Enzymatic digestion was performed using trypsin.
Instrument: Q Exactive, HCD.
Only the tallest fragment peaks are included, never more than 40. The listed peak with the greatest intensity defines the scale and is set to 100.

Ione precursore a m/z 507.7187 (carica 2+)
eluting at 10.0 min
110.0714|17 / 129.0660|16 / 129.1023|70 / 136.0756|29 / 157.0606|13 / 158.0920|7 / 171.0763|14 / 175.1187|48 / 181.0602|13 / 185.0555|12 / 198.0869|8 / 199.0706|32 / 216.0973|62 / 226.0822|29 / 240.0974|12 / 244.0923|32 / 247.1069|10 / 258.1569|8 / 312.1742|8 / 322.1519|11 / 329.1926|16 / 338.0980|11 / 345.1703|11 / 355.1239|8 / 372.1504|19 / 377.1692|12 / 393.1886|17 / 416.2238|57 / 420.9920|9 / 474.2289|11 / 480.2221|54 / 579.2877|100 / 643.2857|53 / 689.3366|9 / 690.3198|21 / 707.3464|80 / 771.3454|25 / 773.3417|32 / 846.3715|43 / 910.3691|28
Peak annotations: y1 +R 175.12; y2 +M(+15.99) 322.15; y3 +A 393.19; y4 +S 480.22; y5 +Y 643.29; y6 +Q 771.35; b2 +NE 244.09; b3 +Q 372.15; y1-17 158.09; y2-64 258.16; y3-64 329.19; y4-64 416.22; y5-64 579.29; y6-64 707.35; y6-18^2 377.17; b2-18 226.08; b3-17 355.12; a2 216.10; imm(Y) 136.08
Best match: NEQYSAM(+15.99)R [0.99]
Modified residues: oxidation on M7
Calculated mass: 1013.4236 Da
Error: -0.8 ppm
Intensity explained: 63%
Neutral mass: 1013.423 Da